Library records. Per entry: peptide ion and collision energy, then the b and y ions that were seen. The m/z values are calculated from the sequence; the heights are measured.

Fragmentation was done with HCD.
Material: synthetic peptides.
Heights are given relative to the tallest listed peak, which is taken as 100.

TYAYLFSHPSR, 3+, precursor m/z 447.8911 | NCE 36
175.119	41	y1
248.635	18	y4²⁺
262.151	3	y2
265.118	18	b2
292.151	9	y5²⁺
336.155	8	b3
359.204	80	y3
365.685	14	y6²⁺
422.227	10	y7²⁺
496.263	27	y4
583.295	76	y5
730.363	100	y6
843.447	50	y7
1006.510	6	y8

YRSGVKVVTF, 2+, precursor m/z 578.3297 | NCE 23
166.086	14	y1
267.134	80	y2
320.172	8	b2
366.202	13	y3
395.732	25	b7²⁺
445.266	79	b8²⁺
465.271	4	y4
495.790	100	b9²⁺
563.294	19	b5
691.389	20	b6
790.457	50	b7
889.525	71	b8

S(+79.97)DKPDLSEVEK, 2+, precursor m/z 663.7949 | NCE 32
147.113	7	y1
276.155	6	y2
375.224	6	y3
410.208	2	y7²⁺
458.735	5	y8²⁺
504.266	2	y4
522.782	12	y9²⁺
580.296	1	y10²⁺
591.298	4	y5
704.383	8	y6
819.409	5	y7
916.462	100	y8
952.366	2	b8

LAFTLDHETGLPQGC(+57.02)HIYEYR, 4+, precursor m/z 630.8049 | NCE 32
175.119	17	y1
185.128	50	b2
332.197	4	b3
338.182	43	y2
440.719	15	y6²⁺
441.536	8	y10³⁺
467.225	8	y3
549.245	9	y8²⁺
599.809	3	b11²⁺
613.275	13	y9²⁺
620.621	17	y15³⁺
630.288	26	y4
658.964	16	y16³⁺
661.801	100	y10²⁺
685.332	7	b18³⁺
696.658	11	y17³⁺
718.343	7	y11²⁺
730.341	31	y18³⁺
743.372	27	y5
746.854	9	y12²⁺
779.364	78	y19³⁺
797.378	34	y13²⁺
803.043	41	y20³⁺
861.899	11	y14²⁺
880.431	20	y6
930.428	16	y15²⁺
987.942	5	y16²⁺
1040.462	4	y7
1085.526	15	b10
1097.483	26	y8
1225.542	5	y9
1322.595	16	y10

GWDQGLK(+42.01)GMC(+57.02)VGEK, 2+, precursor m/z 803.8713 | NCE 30
147.113	11	y1
244.108	42	b2
276.155	4	y2
333.177	33	y3
359.135	18	b3
414.206	4	b7²⁺
432.245	13	y4
475.725	4	y8²⁺
487.194	4	b4
532.267	3	y9²⁺
544.215	4	b5
560.778	2	y10²⁺
592.276	24	y5
624.807	6	y11²⁺
657.299	5	b6
682.321	2	y12²⁺
723.316	12	y6
780.338	100	y7
827.405	5	b7
950.443	65	y8
1015.467	2	b9
1063.527	18	y9
1120.549	60	y10
1248.608	7	y11
1363.634	16	y12

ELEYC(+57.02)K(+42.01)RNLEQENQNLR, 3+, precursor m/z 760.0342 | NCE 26
175.119	5	y1
243.134	18	b2
288.203	1	y2
372.177	8	b3
387.199	1	y6²⁺
402.246	7	y3
451.228	4	y7²⁺
530.305	6	y4
568.264	5	b8²⁺
624.806	7	b9²⁺
644.347	21	y5
689.327	4	b10²⁺
707.363	20	y11²⁺
753.356	1	b11²⁺
773.390	25	y6
792.416	23	y12²⁺
872.431	70	y13²⁺
901.449	44	y7
953.963	100	y14²⁺
1018.484	98	y15²⁺
1030.491	23	y8
1075.026	3	y16²⁺
1135.520	5	b8
1143.575	3	y9
1248.604	3	b9
1377.647	4	b10

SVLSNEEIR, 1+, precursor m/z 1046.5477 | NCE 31
175.119	95	y1
288.203	100	y2
300.192	13	b3
417.246	30	y3
546.288	11	y4
630.309	15	b6
747.363	9	y6
759.352	23	b7

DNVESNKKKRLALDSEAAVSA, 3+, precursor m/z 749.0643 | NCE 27
177.087	53	y2
230.077	7	b2
276.155	6	y3
329.146	2	b3
806.444	8	b14²⁺
849.960	2	b15²⁺
914.482	13	b16²⁺
950.000	30	b17²⁺
985.519	100	b18²⁺
1035.053	57	b19²⁺
1078.569	1	b20²⁺